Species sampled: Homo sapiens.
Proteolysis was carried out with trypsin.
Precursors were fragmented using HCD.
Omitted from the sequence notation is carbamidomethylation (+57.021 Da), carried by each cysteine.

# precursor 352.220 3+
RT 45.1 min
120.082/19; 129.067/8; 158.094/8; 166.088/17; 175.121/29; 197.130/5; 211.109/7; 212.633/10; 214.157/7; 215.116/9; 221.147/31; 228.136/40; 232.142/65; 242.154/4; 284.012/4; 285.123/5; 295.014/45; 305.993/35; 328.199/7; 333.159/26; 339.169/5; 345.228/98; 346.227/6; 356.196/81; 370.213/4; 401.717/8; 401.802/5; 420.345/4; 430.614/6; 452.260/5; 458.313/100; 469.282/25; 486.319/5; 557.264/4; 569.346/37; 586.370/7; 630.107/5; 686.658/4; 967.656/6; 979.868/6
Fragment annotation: {"y1-NH3": 158.094, "y1": 175.121, "b2-NH3": 211.109, "internal QI-CO": 214.157, "y2-NH3": 215.116, "y4-NH3(2+)": 221.147, "b2": 228.136, "y2": 232.142, "internal QI": 242.154, "a3": 328.199, "b3-NH3": 339.169, "y3": 345.228, "b3": 356.196, "internal QQI": 370.213, "y4": 458.313, "b4": 469.282, "y5-NH3": 569.346, "y5": 586.370}
Best match: VQQIQLLGR (high, 99%)
PTMs: none
Elemental formula: C46H83N15O13
Explained intensity: 70%
Bonds covered: 7 of 8
Protein match: Golgi-associated PDZ and coiled-coil motif-containing protein (GOPC, Q9HD26)
Location: 218-226
Measured neutral mass: 1053.638 Da